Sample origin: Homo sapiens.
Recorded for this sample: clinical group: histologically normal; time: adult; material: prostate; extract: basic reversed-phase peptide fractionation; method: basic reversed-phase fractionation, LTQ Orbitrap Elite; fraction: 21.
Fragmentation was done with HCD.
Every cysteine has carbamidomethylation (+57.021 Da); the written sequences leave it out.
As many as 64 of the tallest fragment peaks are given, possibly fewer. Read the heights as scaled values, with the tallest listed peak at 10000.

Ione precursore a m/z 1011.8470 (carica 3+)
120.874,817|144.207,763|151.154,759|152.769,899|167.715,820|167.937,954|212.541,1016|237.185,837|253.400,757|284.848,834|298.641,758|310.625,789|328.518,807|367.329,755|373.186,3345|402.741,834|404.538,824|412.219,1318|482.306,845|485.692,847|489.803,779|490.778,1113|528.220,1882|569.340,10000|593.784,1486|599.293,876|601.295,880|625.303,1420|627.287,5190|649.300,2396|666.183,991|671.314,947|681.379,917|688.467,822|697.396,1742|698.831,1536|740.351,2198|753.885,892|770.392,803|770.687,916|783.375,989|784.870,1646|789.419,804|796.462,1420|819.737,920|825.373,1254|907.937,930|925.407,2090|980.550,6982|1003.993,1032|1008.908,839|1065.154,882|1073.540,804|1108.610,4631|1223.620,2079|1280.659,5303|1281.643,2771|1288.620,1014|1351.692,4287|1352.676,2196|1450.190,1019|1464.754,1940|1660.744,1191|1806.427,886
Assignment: FGGEHVPNSPFQVTALAGDQPSVQPPLRS with an M+1 precursor
Certainty: 0.90
Not ruled out: -
Molecular formula: C135H206N38O42
Cleavages seen: 14 of 28
Protein: Filamin-A (FLNA, P21333)
Protein positions: 1726-1754
Neutral mass: 3032.519 Da (M+1 peak)
Fragment matches:
- internal-PFQ, 373.186
- internal-QPSV, 412.219
- y9^2, 490.778
- b5, 528.220
- y5, 569.340
- a6, 599.293
- b6, 627.287
- b12^2, 649.300
- internal-PNSPFQ, 671.314
- y6, 697.396
- b13^2, 698.831
- b14-18^2, 740.351
- b15^2, 784.870
- y7, 796.462
- b9, 925.407
- y9, 980.550
- y10, 1108.610
- y11, 1223.620
- y12, 1280.659
- y13, 1351.692
- y14, 1464.754